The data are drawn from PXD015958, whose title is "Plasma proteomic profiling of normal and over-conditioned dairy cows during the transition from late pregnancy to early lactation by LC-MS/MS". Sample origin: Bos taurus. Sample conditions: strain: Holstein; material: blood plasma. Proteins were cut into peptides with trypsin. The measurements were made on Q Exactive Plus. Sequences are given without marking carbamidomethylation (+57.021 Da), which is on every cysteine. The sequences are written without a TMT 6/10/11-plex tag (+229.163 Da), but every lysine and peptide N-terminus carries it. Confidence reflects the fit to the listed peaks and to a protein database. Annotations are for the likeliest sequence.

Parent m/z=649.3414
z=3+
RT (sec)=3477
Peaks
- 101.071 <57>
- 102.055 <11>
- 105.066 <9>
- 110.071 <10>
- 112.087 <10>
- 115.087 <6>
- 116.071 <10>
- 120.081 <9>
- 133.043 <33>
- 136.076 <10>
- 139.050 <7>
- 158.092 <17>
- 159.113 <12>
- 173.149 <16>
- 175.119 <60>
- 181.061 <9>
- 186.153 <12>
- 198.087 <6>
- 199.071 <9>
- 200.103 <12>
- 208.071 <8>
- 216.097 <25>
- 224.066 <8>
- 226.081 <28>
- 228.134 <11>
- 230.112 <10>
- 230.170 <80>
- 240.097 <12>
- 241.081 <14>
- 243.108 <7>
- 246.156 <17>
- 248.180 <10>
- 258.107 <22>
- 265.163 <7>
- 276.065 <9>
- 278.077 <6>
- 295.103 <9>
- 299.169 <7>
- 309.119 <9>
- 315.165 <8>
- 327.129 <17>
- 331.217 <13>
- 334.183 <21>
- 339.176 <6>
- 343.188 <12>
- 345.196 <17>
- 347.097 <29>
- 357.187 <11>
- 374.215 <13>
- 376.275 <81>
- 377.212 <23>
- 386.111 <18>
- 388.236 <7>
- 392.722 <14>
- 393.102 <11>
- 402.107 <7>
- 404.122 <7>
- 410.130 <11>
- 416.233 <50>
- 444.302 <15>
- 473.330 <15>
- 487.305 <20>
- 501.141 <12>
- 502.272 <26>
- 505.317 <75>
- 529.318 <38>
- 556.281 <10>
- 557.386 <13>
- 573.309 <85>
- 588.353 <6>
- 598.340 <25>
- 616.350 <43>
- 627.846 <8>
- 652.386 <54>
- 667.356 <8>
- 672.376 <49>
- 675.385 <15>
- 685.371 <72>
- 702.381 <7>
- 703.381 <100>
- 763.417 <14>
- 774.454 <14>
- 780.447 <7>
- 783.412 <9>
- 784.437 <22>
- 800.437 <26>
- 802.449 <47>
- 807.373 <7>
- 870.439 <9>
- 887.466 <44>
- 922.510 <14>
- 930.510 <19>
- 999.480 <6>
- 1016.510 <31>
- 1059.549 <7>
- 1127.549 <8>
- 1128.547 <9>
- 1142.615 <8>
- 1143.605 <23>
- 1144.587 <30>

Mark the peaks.
175.119 y1 +R; 246.156 y2 +A; 374.215 y3 +Q; 502.272 y4 +Q; 573.309 y5 +A; 672.376 y6 +V; 800.437 y7 +Q; 887.466 y8 +S; 1016.510 y9 +E; 345.196 b1 +D; 416.233 b2 +A; 529.318 b3 +L; 616.350 b4 +S; 703.381 b5 +S; 802.449 b6 +V; 930.510 b7 +Q; 1059.549 b8 +E; 158.092 y1-NH3; 357.187 y3-NH3; 556.281 y5-NH3; 783.412 y7-NH3; 870.439 y8-NH3; 999.480 y9-NH3; 1127.549 y10-NH3; 598.340 b4-H2O; 685.371 b5-H2O; 784.437 b6-H2O; 388.236 a2; 588.353 a4; 675.385 a5; 774.454 a6; 198.087 int. SQ-H2O; 200.103 int. AQ; 216.097 int. SQ; 228.134 int. VQ; 230.112 int. QE-CO; 240.097 int. QE-H2O; 258.107 int. QE; 299.169 int. QVA; 315.165 int. SVQ; 101.071 Q immonium; 102.055 E immonium; 112.087 R-NH3 immonium; 230.170 whole tag; 1128.547 y10-NH3 iso1

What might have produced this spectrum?
DALSSVQESQVAQQAR (99%)

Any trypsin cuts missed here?
Count: 0.